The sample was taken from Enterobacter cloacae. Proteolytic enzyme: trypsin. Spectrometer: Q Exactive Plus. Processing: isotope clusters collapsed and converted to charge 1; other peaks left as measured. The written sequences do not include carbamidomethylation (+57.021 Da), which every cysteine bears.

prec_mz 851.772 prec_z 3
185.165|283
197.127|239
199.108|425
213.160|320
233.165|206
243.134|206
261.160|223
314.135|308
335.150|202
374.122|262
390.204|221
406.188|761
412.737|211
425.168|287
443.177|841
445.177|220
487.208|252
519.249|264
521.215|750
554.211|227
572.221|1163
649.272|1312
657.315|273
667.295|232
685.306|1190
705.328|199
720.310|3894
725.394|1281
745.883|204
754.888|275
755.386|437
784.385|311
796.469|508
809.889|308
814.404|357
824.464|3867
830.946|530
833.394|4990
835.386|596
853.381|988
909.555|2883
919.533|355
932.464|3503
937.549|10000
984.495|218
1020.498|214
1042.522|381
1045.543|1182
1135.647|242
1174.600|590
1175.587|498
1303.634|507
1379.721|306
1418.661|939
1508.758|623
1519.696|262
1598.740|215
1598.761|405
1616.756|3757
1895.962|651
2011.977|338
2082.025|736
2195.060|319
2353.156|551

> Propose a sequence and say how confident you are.
1) EGTRPAIVIPTN(+0.98)EELVIAQDACR: 0.99

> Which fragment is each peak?
185.165 → int(IV-28)
199.108 → int(PT)
213.160 → int(IV)
243.134 → int(EL)
314.135 → int(PTN(+0.98))
335.150 → y2
374.122 → int(N(+0.98)EE)
406.188 → y3
412.737 → b8(2+)
443.177 → int(PTN(+0.98)E)
487.208 → int(N(+0.98)EEL)
521.215 → y4
572.221 → int(PTN(+0.98)EE)
649.272 → y5
685.306 → int(PTN(+0.98)EEL)
720.310 → y6
725.394 → b7
745.883 → b14-18(2+)
754.888 → b14(2+)
755.386 → b14(2+) isotope
796.469 → a8
824.464 → b8
833.394 → y7
909.555 → a9
919.533 → b9-18
932.464 → y8
937.549 → b9
1045.543 → y9
1135.647 → b11
1174.600 → y10
1303.634 → y11
1379.721 → b13
1418.661 → y12
1508.758 → b14
1519.696 → y13
1598.740 → y14-18
1616.756 → y14

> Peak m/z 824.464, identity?
The signal at m/z 824.464 corresponds to b8, namely the first 8 residues (EGTRPAIV), charge 1+.